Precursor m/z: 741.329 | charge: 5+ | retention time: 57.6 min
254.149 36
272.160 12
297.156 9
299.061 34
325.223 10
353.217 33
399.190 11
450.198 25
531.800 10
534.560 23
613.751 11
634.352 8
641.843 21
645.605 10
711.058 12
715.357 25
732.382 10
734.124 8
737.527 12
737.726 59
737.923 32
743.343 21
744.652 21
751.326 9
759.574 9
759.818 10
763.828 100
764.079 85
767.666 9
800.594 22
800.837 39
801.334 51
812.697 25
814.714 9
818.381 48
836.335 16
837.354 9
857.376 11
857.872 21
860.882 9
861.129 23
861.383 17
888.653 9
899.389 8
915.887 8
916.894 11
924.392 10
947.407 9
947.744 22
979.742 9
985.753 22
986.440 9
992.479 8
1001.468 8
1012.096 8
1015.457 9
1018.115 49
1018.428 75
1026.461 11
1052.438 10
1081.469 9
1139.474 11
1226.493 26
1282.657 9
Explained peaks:
1052.438: y8
1139.474: y9
1226.493: y10
613.751: y10^2
899.389: y15^2
645.605: y16^3
1081.469: y18^2
812.697: y20^3
947.407: y24^3
985.753: y25^3
1018.115: y26^3
297.156: b3-H2O
399.190: b4-NH3
737.527: p-H2O^5
737.726: p-NH3^5
737.923: p-NH3^5 isotope
947.744: y24^3 isotope
Putative IDs:
1. QSVTSFPDADAFHHQVHDDDLLSSSEEEC(cam)KDR at M+1 90%
Chemical formula: C154H229N45O60S | Theoretical neutral mass: 3700.5972 Da | Protein match: Emerin (EMD, P50402) | Observed mass: 3701.609 Da (M+1 peak)

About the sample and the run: The analysed material came from Homo sapiens. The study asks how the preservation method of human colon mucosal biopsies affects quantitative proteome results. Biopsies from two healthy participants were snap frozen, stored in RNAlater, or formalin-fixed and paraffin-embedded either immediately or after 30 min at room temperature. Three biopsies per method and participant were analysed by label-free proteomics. Proteins were proteolysed with trypsin. MS/MS fragmentation: HCD.